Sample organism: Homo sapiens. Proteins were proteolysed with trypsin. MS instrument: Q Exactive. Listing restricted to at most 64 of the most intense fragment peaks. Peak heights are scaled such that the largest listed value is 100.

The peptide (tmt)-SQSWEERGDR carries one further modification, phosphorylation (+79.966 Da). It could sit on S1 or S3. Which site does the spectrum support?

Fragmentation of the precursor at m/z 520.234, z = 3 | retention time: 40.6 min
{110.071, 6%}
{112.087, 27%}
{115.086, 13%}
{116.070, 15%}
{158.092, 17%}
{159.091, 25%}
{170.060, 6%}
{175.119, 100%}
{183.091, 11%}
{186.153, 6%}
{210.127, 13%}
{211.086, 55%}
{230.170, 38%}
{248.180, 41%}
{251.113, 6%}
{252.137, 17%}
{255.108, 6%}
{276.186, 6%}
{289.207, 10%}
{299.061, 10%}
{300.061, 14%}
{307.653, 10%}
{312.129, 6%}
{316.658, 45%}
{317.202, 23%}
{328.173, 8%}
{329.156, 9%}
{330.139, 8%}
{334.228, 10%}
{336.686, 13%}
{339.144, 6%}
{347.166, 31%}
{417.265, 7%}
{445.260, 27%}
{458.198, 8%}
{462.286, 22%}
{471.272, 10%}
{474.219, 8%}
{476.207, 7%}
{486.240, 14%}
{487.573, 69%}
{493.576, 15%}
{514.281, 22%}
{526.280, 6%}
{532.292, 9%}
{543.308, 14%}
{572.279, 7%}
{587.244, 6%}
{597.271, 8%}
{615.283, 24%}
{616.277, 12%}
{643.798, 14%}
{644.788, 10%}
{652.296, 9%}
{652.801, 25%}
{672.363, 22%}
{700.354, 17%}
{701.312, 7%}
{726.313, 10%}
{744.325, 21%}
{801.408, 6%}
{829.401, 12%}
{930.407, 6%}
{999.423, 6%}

A fit to b1 at 317.202 and b2 at 445.260 is obtained with S3 and not with S1. S3 carries the modification: (tmt)-SQS(ph)WEERGDR.

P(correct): 99%
What each peak is:
y1	175.12
precursor-H3PO4+++	487.57
y5++	316.66
tag ion	230.17
y3	347.17
imm R-NH3	112.09
b2	445.26
imm W	159.09
y5-NH3	615.28
b1	317.20
b3-H3PO4	514.28
y6-NH3	744.33
b4-H3PO4	700.35
y1-NH3	158.09
y4++	252.14
y4-NH3	486.24
b9-H3PO4++	643.80
b5-H3PO4	829.40
a1	289.21
y5-H2O++	307.65
y3-H2O	329.16
y7++	474.22
internal ERGD	458.20
y3-NH3	330.14
a2	417.27
y7-NH3	930.41